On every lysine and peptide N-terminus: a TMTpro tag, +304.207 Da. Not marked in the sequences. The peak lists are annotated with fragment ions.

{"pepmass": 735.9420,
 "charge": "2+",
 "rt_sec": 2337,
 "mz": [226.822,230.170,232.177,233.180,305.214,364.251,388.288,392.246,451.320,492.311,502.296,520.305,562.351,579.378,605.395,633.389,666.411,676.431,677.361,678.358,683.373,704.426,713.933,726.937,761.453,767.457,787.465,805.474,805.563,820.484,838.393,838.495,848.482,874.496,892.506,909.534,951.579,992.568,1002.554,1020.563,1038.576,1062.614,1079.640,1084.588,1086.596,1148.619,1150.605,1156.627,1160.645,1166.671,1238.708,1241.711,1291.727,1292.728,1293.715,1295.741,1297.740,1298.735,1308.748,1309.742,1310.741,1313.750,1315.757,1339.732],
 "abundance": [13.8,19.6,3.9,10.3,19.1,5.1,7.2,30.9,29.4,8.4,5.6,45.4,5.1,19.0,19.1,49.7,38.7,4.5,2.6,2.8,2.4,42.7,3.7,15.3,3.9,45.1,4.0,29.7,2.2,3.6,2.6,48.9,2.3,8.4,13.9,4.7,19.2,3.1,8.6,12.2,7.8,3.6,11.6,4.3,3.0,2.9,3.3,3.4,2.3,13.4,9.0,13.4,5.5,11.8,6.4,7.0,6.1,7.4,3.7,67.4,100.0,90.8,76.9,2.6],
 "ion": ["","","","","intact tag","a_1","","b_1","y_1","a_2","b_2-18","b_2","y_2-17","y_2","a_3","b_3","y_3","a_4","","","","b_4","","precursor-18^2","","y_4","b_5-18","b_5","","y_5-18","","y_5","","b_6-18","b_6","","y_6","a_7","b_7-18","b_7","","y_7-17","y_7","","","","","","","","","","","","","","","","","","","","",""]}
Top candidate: SQIATSQK (99%)
Modified residues: only the fixed ones | Formula: C51[13C]14H113N13[15N]4O20 | Mass error: -0.3 ppm | Explained intensity: 51% | Bonds covered: 7 of 7 | Source protein: Sec translocon accessory complex subunit YajC (yajC, Q6MKZ1) | Organism: Bdellovibrio bacteriovorus | Observed mass: 1469.869 Da | Order not fixed by the main ion series: none

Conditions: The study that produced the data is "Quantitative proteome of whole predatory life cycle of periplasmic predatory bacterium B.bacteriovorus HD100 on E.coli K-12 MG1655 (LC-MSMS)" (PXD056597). The sample comes from Bdellovibrio bacteriovorus HD100. Cell pellets boiled in SDS/DTT, SP3 cleanup, trypsin digestion, TMTpro 18-plex labelling with pooled reference, high-pH reversed-phase prefractionation into 9 pools, nano-LC C18 DDA on Orbitrap with HCD. The digest was prepared with trypsin. Instrument: Orbitrap Fusion Lumos.